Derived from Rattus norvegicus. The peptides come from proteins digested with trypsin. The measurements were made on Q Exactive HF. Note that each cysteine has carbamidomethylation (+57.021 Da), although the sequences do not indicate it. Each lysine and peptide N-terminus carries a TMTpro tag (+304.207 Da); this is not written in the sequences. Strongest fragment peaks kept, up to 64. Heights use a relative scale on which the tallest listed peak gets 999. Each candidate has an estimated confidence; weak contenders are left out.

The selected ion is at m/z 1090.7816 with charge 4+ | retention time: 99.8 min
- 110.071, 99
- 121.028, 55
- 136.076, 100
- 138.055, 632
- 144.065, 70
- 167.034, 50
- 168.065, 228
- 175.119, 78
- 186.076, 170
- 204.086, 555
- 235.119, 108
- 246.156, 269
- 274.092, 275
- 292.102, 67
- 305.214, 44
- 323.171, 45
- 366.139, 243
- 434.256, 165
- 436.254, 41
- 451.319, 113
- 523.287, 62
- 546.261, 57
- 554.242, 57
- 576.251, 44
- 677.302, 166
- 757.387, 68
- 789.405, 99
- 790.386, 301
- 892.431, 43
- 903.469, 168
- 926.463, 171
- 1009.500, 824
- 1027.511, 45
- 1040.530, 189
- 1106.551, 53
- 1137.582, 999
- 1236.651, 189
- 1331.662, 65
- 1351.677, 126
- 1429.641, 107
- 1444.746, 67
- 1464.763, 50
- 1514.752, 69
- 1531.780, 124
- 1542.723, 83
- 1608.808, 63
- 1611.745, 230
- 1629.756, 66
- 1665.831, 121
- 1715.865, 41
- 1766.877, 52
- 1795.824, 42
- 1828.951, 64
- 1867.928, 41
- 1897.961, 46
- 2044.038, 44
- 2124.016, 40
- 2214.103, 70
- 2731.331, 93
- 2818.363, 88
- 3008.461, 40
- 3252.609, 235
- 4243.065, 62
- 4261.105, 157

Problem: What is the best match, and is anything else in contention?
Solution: EPSGNHT(ph)PPQLSPSLSQSTYTTGGSLDVPHIIMQGDAR
Confidence in the match: 98%

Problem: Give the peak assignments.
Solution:
y1: 175.12
y2: 246.16
y5: 546.26
y6: 677.30
y7: 790.39
y8: 903.47
y9: 1040.53
y10: 1137.58
y11: 1236.65
y12: 1351.68
y13: 1464.76
y15: 1608.81
y16: 1665.83
y17: 1766.88
y18: 1867.93
y26: 2731.33
y27: 2818.36
b1: 434.26
b5: 789.41
b6: 926.46
b7(2+): 554.24
b10: 1429.64
b11: 1542.72
b12: 1629.76
b7-H3PO4: 1009.50
b8-H3PO4: 1106.55
b10-H3PO4: 1331.66
b11-H3PO4: 1444.75
b12-H3PO4: 1531.78
b12-H2O: 1611.75
b14-H3PO4: 1715.87
b14-H2O: 1795.82
b15-H3PO4: 1828.95
b17-H3PO4: 2044.04
b17-H2O: 2124.02
PH internal: 235.12
PPQ internal: 323.17
PPQL internal: 436.25
PPQLS internal: 523.29
immonium H: 110.07
immonium Y: 136.08
tag ion: 305.21